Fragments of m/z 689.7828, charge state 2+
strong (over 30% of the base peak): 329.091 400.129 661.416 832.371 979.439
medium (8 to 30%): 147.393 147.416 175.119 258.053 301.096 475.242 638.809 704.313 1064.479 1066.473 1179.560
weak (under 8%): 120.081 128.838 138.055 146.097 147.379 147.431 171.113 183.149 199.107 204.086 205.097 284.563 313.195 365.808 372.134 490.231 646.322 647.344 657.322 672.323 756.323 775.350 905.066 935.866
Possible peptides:
  C[+57.0215]N[-17.0265]AAFGANDYHR (75%)
Measured neutral mass: 1377.551 Da
Fragment annotation: Imm-F 120.081; y1+ 175.119; int(FG) 205.097; b2+ 258.053; a3+ 301.096; b3+ 329.091; a4+ 372.134; b4+ 400.129; y3+ 475.242; y5+ 704.313; y6+ 775.350; y7+ 832.371; y8+ 979.439

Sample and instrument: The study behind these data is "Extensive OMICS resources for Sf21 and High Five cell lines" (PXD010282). Organisms in this study: Spodoptera frugiperda and Trichoplusia ni. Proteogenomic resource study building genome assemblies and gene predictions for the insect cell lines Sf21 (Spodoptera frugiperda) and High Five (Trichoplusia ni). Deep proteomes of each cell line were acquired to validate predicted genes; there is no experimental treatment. Enzyme used for proteolysis: trypsin. Fragments with a clear isotope pattern were recalculated as singly charged ions.